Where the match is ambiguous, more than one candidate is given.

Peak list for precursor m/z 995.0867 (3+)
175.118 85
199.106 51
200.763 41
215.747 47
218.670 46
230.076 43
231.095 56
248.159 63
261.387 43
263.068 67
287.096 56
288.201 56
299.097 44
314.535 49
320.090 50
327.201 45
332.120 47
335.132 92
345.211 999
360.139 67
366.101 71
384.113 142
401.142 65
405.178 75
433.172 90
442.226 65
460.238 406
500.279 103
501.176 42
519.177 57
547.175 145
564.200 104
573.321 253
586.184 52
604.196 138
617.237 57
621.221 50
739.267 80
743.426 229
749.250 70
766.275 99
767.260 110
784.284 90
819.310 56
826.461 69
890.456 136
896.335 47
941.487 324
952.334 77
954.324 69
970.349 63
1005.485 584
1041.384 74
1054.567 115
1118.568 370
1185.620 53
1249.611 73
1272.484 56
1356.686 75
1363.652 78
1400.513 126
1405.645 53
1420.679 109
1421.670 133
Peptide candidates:
#1 GGDGNYGYN(+0.98)AATEEYGNMIDM(+15.99)GILDPTK (prob. 95%)
Mods: deamidation on N9 and oxidation on M21
Error: -5.1 ppm
Explained intensity: 78%
Bonds covered: 20 of 27
Residues the ladder does not order: G1-D3, N9-A10, T12-E14, G22-I23, T27-K28
Fragment assignments:
- 248.159: y2
- 345.211: y3
- 460.238: y4
- 573.321: y5
- 743.426: y7
- 890.456: y8
- 1005.485: y9
- 1118.568: y10
- 1249.611: y11
- 1363.652: y12
- 1420.679: y13
- 230.076: b3
- 287.096: b4
- 401.142: b5
- 564.200: b6
- 621.221: b7
- 784.284: b8
- 970.349: b10
- 1041.384: b11
- 1400.513: b14
- 327.201: y3-H2O
- 442.226: y4-H2O
- 826.461: y8-CH4SO
- 941.487: y9-CH4SO
- 1054.567: y10-CH4SO
- 384.113: b5-NH3
- 547.175: b6-NH3
- 604.196: b7-NH3
- 766.275: b8-H2O
- 767.260: b8-NH3
- 952.334: b10-H2O
- 199.106: PT internal
- 231.095: TE internal
- 263.068: DM(+15.99) internal
- 320.090: DM(+15.99)G internal
- 335.132: GNY internal
- 360.139: TEE internal
- 433.172: IDM(+15.99)G internal

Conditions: enzyme=trypsin. Recorded with HCD fragmentation (instrument: Orbitrap Fusion Lumos).